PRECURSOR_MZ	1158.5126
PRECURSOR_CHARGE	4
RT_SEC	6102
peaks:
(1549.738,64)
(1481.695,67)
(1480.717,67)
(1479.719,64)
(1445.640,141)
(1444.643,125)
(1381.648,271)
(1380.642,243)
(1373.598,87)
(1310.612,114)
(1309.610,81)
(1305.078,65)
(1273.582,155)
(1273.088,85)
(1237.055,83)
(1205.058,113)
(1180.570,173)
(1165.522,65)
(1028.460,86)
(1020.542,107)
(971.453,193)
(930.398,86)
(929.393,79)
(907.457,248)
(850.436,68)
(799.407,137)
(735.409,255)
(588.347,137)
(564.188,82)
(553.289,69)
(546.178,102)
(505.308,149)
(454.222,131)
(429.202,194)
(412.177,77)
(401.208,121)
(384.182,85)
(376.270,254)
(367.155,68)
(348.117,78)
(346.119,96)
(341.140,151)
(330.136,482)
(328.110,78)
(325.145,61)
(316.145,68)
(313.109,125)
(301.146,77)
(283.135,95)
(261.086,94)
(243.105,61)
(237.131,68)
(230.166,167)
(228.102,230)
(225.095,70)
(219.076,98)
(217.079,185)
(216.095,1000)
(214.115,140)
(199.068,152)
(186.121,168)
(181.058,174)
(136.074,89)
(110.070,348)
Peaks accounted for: 376.270 [y1 +K(tmt)] | 505.308 [y2 +E] | 799.407 [y4 +FM(ox)] | 971.453 [y6 +GD] | 1373.598 [y9 +EC(cam)L] | 1444.643 [y10 +A] | 1305.078 [y21^2+] | 216.095 [b2 +SQ] | 330.136 [b3 +N] | 429.202 [b4 +V] | 588.347 [y3-CH4SO] | 735.409 [y4-CH4SO] | 850.436 [y5-CH4SO] | 907.457 [y6-CH4SO] | 1020.542 [y7-CH4SO] | 1180.570 [y8-CH4SO] | 1309.610 [y9-CH4SO] | 1380.642 [y10-CH4SO] | 1479.719 [y11-CH4SO] | 1273.088 [y21-CH4SO^2+] | 199.068 [b2-NH3] | 313.109 [b3-NH3] | 412.177 [b4-NH3] | 401.208 [a4] | 283.135 [int. NVS-H2O] | 301.146 [int. NVS] | 316.145 [int. SEV] | 328.110 [int. ESE-H2O] | 341.140 [int. PEN] | 346.119 [int. ESE] | 348.117 [int. SME] | 454.222 [int. PENI] | 553.289 [int. PENIV] | 110.070 [H immonium] | 136.074 [Y immonium] | 230.166 [cleaved tag] | 1273.582 [y21-CH4SO^2+ M+1] | 1310.612 [y9-CH4SO M+1] | 1381.648 [y10-CH4SO M+1] | 1445.640 [y10 M+1] | 1480.717 [y11-CH4SO M+1]
Proposed peptides:
- SQNVSMESEVYDTPENIVHGSGSQLFDHVAEC(cam)LGDFM(ox)EK(tmt), possible, 60%
- other, possible, 40%
Precursor neutral mass: 4630.021 Da

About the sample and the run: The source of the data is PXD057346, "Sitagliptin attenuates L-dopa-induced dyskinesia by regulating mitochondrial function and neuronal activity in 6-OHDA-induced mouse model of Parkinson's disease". Organism of origin: Mus musculus. Sample details: run type: fraction series; material: striatum; mixed conditions: vehicle + L-dopa and sitagliptin + L-dopa; fraction: fraction 09. Cleaved with trypsin. Fragmentation was carried out by HCD, with Orbitrap Exploris 240 as the instrument.